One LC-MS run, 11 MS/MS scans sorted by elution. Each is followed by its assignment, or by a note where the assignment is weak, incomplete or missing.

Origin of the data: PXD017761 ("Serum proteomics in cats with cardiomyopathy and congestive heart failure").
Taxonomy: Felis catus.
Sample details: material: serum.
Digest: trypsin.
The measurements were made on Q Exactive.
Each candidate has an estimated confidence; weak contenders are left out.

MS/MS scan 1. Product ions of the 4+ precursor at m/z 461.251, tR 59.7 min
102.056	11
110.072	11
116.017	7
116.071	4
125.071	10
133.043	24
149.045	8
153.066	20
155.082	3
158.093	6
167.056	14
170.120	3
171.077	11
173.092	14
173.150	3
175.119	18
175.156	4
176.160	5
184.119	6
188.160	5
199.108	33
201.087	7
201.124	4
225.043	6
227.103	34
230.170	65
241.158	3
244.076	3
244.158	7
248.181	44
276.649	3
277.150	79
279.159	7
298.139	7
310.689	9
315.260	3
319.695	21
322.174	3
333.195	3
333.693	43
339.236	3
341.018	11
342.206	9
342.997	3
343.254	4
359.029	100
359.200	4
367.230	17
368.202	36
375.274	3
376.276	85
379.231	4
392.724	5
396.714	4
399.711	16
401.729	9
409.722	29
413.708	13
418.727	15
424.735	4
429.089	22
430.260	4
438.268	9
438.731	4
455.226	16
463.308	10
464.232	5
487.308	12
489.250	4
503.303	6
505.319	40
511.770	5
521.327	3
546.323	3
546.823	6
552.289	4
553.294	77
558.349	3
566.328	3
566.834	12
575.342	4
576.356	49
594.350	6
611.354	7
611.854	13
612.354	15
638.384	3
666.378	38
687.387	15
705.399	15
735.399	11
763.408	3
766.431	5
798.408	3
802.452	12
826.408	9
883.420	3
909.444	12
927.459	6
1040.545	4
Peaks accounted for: 102.056 is immonium E; 110.072 is immonium H; 133.043 is immonium C(cam); 173.092 is internal EA-CO; 184.119 is b1²⁺; 199.108 is internal PE-CO; 201.087 is internal EA; 227.103 is internal PE; 230.170 is whole tag; 244.158 is y2-H2O²⁺; 277.150 is b3²⁺; 298.139 is internal PEA; 333.693 is b4²⁺; 339.236 is a1; 367.230 is b1; 376.276 is y1; 392.724 is y5-H2O²⁺; 401.729 is y5²⁺; 413.708 is b5²⁺; 438.268 is b2; 455.226 is b6-H2O²⁺; 464.232 is b6²⁺; 487.308 is y2-H2O; 505.319 is y2; 511.770 is b7-H2O²⁺; 553.294 is b3; 558.349 is y3-H2O; 576.356 is y3; 638.384 is a4; 666.378 is b4; 687.387 is y4-H2O; 705.399 is y4; 798.408 is a5; 802.452 is y5; 826.408 is b5; 909.444 is b6-H2O; 927.459 is b6; 1040.545 is b7
Proposed peptide: [TMT6plex]-HADLC[Carbamidomethyl]TLPEAEK[TMT6plex]
Confidence in the match: 99%

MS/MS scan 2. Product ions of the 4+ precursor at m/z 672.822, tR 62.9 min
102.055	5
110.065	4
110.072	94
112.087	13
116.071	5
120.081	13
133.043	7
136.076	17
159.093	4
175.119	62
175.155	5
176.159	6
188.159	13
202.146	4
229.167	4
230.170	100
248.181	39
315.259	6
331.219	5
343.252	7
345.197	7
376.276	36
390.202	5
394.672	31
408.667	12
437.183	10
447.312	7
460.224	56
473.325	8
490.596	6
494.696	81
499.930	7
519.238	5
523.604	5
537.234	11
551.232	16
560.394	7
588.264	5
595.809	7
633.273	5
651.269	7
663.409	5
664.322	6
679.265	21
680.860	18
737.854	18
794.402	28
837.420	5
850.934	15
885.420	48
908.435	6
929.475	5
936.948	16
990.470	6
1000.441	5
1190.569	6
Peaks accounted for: 102.055 is immonium E; 110.072 is immonium H; 112.087 is immonium R-NH3; 133.043 is immonium C(cam); 230.170 is whole tag; 331.219 is a1; 376.276 is y1; 408.667 is b4²⁺; 437.183 is b5²⁺; 447.312 is y2; 494.696 is b6²⁺; 519.238 is b2; 551.232 is b7²⁺; 560.394 is y3; 651.269 is a3; 664.322 is y10-H2O²⁺; 679.265 is b3; 737.854 is y11²⁺; 794.402 is y12²⁺; 850.934 is y13²⁺; 936.948 is y15²⁺
Proposed peptide: [TMT6plex]-EC[Carbamidomethyl]C[Carbamidomethyl]HGDLLEC[Carbamidomethyl]ADDRAD[Dehydrated]LAK[TMT6plex]
Confidence in the match: 25%
Close rivals: [TMT6plex]-EC[Carbamidomethyl]C[Carbamidomethyl]HGDLLEC[Carbamidomethyl]AD[Dehydrated]DRADLAK[TMT6plex] - 25%; [TMT6plex]-EC[Carbamidomethyl]C[Carbamidomethyl]HGDLLEC[Carbamidomethyl]ADD[Dehydrated]RADLAK[TMT6plex] - 25%; [TMT6plex]-EC[Carbamidomethyl]C[Carbamidomethyl]HGDLLE[Dehydrated]C[Carbamidomethyl]ADDRADLAK[TMT6plex] - 10%

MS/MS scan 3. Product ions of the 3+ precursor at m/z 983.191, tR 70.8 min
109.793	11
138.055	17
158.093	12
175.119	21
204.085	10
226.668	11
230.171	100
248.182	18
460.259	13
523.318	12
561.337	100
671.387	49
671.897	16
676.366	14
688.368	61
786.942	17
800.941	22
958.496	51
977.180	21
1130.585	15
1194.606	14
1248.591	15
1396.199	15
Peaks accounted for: 158.093 is y1-NH3; 175.119 is y1; 230.171 is whole tag; 460.259 is b2; 523.318 is b5²⁺; 561.337 is y5; 671.387 is b8²⁺; 676.366 is y6; 688.368 is b4; 800.941 is b10²⁺; 958.496 is b13²⁺; 977.180 is precursor-H2O³⁺; 1130.585 is y18²⁺; 1248.591 is y11
Proposed peptide: [TMT6plex]-TEIDK[TMT6plex]PAQMQVTDVQEN[Deamidated]SISVR
Confidence in the match: 90%

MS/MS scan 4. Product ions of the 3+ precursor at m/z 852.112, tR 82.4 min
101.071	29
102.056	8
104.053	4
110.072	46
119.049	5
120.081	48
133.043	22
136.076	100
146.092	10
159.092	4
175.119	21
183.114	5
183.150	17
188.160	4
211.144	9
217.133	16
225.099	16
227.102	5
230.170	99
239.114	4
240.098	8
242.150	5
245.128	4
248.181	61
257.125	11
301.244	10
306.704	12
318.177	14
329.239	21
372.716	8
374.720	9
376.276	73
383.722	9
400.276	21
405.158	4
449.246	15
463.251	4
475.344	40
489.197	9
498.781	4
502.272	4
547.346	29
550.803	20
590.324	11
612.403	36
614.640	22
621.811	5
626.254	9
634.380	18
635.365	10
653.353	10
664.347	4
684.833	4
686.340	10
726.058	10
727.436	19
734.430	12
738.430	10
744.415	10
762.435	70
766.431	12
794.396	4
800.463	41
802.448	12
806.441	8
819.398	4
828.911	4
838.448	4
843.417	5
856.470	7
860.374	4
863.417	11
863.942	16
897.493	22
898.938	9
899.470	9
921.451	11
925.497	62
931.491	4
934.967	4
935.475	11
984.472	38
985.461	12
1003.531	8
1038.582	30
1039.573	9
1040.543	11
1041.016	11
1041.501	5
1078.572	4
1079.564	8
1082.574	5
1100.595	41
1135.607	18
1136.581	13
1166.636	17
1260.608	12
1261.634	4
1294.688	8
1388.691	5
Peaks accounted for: 101.071 is immonium Q; 102.056 is immonium E; 110.072 is immonium H; 120.081 is immonium F; 133.043 is immonium C(cam); 136.076 is immonium Y; 217.133 is internal PF-CO; 230.170 is whole tag; 242.150 is internal LQ; 245.128 is internal PF; 257.125 is internal QQ; 301.244 is a1; 306.704 is y3²⁺; 329.239 is b1; 376.276 is y1; 400.276 is b2; 405.158 is internal C[Carbamidomethyl]PF; 475.344 is y2; 489.197 is internal PFED; 502.272 is y6²⁺; 547.346 is b3; 550.803 is y7²⁺; 612.403 is y3; 621.811 is y8-H2O²⁺; 626.254 is internal PFEDH; 634.380 is b4; 686.340 is y9-NH3²⁺; 727.436 is y4; 744.415 is b5-H2O; 762.435 is b5; 838.448 is y5-H2O; 856.470 is y5; 925.497 is b6; 1003.531 is y6; 1038.582 is b7; 1082.574 is y7-H2O; 1100.595 is y7; 1166.636 is b8; 1260.608 is y8; 1294.688 is b9; 1388.691 is y9
Proposed peptide: [TMT6plex]-VAFSQYLQQC[Carbamidomethyl]PFEDHVK[TMT6plex]
Confidence in the match: 99%

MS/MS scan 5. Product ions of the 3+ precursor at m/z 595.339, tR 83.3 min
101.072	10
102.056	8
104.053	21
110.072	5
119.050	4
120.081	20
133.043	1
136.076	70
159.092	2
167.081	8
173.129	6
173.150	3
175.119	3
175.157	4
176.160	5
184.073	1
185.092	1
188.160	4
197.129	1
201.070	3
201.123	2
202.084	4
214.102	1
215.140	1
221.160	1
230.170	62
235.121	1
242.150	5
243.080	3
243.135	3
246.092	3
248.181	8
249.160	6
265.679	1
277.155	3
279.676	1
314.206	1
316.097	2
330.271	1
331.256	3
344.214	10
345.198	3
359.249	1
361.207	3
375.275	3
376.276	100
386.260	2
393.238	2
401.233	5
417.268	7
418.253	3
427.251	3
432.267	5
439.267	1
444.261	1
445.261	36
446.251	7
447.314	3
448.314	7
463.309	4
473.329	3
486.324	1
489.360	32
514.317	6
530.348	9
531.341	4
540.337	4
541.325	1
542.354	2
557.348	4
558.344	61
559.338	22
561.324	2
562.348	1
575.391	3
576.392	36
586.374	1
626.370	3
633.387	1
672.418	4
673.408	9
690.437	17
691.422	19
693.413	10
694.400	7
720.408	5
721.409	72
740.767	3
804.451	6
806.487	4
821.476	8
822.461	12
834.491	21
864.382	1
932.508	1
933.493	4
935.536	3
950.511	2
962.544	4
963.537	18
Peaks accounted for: 102.056 is immonium E; 104.053 is immonium M; 136.076 is immonium Y; 173.129 is internal SL-CO; 184.073 is internal NS-H2O; 197.129 is internal TL-H2O; 201.123 is internal SL; 202.084 is internal NS; 215.140 is internal TL; 230.170 is whole tag; 243.135 is internal LE; 246.092 is internal MN; 249.160 is internal LY-CO; 277.155 is internal LY; 344.214 is b1; 359.249 is y1-NH3; 376.276 is y1; 417.268 is a2; 427.251 is b2-H2O; 445.261 is b2; 489.360 is y2; 530.348 is a3; 540.337 is b3-H2O; 558.344 is b3; 576.392 is y3; 672.418 is y4-H2O; 673.408 is y4-NH3; 690.437 is y4; 693.413 is a4; 721.409 is b4; 804.451 is y5-NH3; 821.476 is y5; 834.491 is b5; 932.508 is y6-H2O; 933.493 is y6-NH3; 935.536 is a6; 950.511 is y6; 963.537 is b6
Proposed peptide: [TMT6plex]-NTLYLEMNSLK[TMT6plex]
Confidence in the match: 55%
Close rivals: [TMT6plex]-NTLYLQMDSLK[TMT6plex] - 25%

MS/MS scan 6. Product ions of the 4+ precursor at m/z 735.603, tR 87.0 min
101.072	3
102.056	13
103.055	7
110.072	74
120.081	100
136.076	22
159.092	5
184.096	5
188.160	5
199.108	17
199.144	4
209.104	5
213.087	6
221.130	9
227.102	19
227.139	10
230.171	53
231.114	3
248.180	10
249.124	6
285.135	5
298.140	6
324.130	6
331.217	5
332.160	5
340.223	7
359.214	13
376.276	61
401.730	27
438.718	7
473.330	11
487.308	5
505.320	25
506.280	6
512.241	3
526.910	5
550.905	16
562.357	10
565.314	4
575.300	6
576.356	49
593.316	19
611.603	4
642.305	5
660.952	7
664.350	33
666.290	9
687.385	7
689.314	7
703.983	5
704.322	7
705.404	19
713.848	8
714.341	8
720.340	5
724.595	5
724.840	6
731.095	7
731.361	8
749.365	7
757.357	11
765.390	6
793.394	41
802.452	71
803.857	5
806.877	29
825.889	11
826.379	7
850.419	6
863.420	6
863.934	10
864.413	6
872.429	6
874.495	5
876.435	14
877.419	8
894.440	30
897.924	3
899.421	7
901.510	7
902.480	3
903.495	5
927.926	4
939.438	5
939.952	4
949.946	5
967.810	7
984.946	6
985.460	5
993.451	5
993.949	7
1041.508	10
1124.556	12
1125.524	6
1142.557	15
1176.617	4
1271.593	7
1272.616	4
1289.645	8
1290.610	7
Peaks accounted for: nothing assigned
Proposed peptide: no confident match

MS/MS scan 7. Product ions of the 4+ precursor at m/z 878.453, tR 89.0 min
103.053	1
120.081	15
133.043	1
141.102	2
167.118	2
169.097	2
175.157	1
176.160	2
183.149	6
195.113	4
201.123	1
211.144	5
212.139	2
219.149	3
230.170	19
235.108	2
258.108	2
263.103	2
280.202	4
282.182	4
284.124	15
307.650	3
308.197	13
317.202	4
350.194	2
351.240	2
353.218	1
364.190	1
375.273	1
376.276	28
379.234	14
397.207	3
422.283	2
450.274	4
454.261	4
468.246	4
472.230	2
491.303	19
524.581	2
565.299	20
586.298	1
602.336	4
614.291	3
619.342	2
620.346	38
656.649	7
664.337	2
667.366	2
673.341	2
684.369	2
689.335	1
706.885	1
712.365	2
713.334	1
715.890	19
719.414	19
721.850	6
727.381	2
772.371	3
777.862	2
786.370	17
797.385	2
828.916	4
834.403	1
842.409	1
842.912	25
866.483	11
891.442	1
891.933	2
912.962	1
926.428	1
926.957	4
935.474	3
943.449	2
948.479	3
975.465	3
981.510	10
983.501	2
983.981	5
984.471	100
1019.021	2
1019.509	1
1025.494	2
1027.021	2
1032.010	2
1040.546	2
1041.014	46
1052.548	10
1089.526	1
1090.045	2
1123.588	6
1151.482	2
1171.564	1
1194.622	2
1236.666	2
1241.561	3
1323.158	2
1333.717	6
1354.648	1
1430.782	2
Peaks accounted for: 120.081 is immonium F; 133.043 is immonium C(cam); 141.102 is internal PA-CO; 167.118 is internal PP-CO; 169.097 is internal PA; 183.149 is internal LP-CO; 195.113 is internal PP; 201.123 is internal IS; 211.144 is internal LP; 230.170 is whole tag; 235.108 is internal DF-CO; 258.108 is internal AAD; 263.103 is internal DF; 282.182 is internal LPA; 284.124 is internal PAD; 307.650 is b3²⁺; 308.197 is internal LPP; 317.202 is b1; 353.218 is internal PLAA; 364.190 is b4²⁺; 376.276 is y1; 379.234 is internal PPLA; 397.207 is internal LPAD; 450.274 is internal PPLAA; 454.261 is b2; 468.246 is internal PLAAD; 472.230 is b6²⁺; 491.303 is y2; 524.581 is b11³⁺; 565.299 is internal PPLAAD; 586.298 is a3; 602.336 is y3-H2O; 614.291 is b3; 620.346 is y3; 656.649 is b15³⁺; 664.337 is b9²⁺; 667.366 is y10²⁺; 706.885 is y11-H2O²⁺; 713.334 is b10-NH3²⁺; 715.890 is y11²⁺; 719.414 is y4; 721.850 is b10²⁺; 727.381 is b4; 777.862 is b11-NH3²⁺; 786.370 is b11²⁺; 834.403 is b12-NH3²⁺; 842.912 is b12²⁺; 866.483 is y5; 891.442 is b13²⁺; 926.957 is b14²⁺; 943.449 is b6; 975.465 is b15-H2O²⁺; 981.510 is y6; 984.471 is b15²⁺; 1032.010 is b16-H2O²⁺; 1041.014 is b16²⁺; 1052.548 is y7; 1123.588 is y8; 1171.564 is b8; 1236.666 is y9; 1323.158 is b22²⁺; 1333.717 is y10; 1430.782 is y11
Proposed peptide: [TMT6plex]-SHC[Carbamidomethyl]ISEVERDELPADLPPLAADFVEDK[TMT6plex]
Confidence in the match: 75%

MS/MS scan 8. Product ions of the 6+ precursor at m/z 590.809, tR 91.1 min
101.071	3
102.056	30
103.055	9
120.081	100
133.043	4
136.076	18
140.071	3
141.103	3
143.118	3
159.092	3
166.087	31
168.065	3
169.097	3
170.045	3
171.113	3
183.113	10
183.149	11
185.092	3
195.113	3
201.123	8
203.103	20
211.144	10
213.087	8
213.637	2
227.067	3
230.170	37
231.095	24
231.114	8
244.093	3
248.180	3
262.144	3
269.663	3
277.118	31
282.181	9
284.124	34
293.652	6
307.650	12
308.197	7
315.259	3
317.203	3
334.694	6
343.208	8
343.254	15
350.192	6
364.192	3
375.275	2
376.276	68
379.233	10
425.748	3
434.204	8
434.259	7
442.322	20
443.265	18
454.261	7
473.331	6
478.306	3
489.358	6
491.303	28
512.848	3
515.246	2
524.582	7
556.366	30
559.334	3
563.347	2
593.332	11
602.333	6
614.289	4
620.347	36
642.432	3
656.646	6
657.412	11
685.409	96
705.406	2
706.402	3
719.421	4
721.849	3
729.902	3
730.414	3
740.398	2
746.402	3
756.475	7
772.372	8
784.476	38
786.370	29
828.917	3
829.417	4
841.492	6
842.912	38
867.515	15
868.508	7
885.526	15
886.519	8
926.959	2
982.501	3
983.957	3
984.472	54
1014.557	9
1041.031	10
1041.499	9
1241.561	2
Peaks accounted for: 102.056 is immonium E; 120.081 is immonium F; 133.043 is immonium C(cam); 230.170 is whole tag; 282.181 is internal LPA; 284.124 is internal PAD; 307.650 is b3²⁺; 308.197 is internal LPP; 317.203 is b1; 364.192 is b4²⁺; 376.276 is y1; 379.233 is internal PPLA; 454.261 is b2; 478.306 is internal PPLAV; 491.303 is y2; 524.582 is b11³⁺; 593.332 is internal PPLAVD; 602.333 is y3-H2O; 614.289 is b3; 620.347 is y3; 656.646 is b15³⁺; 719.421 is y4; 721.849 is b10²⁺; 729.902 is y11²⁺; 786.370 is b11²⁺; 842.912 is b12²⁺; 926.959 is b14²⁺; 984.472 is b15²⁺
Proposed peptide: [TMT6plex]-SHC[Carbamidomethyl]ISEVERDELPADLPPLAVDFVEDK[TMT6plex] selected as M+1
Confidence in the match: 99%

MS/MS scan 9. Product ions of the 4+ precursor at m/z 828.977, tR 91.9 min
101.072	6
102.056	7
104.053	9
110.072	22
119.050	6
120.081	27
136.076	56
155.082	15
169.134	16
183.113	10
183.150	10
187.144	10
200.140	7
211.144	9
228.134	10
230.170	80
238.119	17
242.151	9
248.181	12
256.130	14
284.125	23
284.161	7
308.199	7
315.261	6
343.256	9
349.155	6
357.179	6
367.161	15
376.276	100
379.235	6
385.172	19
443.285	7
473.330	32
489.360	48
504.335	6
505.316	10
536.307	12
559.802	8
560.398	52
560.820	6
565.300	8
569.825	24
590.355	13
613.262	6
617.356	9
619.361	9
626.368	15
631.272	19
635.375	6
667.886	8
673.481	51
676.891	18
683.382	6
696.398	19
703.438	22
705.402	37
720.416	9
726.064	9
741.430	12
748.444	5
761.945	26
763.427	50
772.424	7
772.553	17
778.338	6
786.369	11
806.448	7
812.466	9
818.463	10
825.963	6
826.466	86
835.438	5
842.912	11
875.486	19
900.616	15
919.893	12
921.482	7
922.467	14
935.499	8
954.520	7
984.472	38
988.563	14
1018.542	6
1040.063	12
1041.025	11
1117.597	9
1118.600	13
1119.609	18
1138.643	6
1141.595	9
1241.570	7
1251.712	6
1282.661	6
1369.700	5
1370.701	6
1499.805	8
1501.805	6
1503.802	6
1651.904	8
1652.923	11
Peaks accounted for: 101.072 is immonium Q; 102.056 is immonium E; 136.076 is immonium Y; 230.170 is whole tag; 238.119 is internal PGT-H2O; 256.130 is internal PGT; 284.125 is internal EPG; 376.276 is y1; 385.172 is internal EPGT; 489.360 is y2; 560.398 is y3; 560.820 is b9-H2O²⁺; 569.825 is b9²⁺; 617.356 is b10-H2O²⁺; 626.368 is b10²⁺; 667.886 is b11-H2O²⁺; 673.481 is y4; 676.891 is b11²⁺; 696.398 is b12-H2O²⁺; 705.402 is b12²⁺; 761.945 is b13²⁺; 772.553 is y5; 826.466 is b14²⁺; 900.616 is y6; 1018.542 is b18²⁺; 1138.643 is b9; 1141.595 is b20-H2O²⁺
Proposed peptide: [TMT6plex]-PRPGVTEATITGLEPGTEYTIQVIALK[TMT6plex]
Confidence in the match: 99%

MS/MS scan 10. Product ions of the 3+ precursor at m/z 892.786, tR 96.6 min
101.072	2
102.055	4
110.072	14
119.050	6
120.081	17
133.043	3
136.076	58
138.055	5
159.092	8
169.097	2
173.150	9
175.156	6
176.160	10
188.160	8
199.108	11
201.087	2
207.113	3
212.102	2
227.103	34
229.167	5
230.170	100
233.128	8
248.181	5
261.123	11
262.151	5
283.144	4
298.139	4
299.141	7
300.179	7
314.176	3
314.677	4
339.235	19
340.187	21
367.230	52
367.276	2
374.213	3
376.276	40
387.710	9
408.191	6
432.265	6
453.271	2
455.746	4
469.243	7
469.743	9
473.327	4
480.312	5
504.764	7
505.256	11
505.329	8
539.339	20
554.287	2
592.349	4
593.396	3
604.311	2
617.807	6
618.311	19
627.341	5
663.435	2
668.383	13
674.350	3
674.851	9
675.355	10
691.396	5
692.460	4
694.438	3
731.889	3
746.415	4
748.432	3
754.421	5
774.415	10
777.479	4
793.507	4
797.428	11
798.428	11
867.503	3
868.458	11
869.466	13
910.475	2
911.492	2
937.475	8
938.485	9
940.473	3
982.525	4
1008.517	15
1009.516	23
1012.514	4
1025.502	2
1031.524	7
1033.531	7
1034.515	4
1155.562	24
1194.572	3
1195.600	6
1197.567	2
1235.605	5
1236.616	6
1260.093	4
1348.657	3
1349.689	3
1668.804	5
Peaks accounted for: nothing assigned
Proposed peptide: unidentified

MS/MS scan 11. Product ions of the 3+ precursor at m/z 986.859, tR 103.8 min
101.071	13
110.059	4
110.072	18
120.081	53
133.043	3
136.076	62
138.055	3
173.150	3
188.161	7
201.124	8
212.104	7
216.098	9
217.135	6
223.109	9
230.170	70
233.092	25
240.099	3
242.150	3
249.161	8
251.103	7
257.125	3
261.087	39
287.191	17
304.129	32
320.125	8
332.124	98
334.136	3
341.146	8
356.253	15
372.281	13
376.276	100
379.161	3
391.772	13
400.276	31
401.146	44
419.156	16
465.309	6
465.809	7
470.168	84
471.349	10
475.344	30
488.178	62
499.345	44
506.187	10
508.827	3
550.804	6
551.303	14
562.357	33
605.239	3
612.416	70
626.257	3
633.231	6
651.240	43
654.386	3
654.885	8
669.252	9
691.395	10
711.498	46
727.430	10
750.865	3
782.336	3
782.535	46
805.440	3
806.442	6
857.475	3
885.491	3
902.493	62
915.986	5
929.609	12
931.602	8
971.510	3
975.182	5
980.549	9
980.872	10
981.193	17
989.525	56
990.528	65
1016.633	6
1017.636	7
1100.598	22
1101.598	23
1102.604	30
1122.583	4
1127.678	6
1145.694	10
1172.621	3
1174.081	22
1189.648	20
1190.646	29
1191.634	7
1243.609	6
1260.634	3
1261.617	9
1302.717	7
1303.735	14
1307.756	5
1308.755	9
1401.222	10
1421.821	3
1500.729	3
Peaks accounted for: nothing assigned
Proposed peptide: unidentified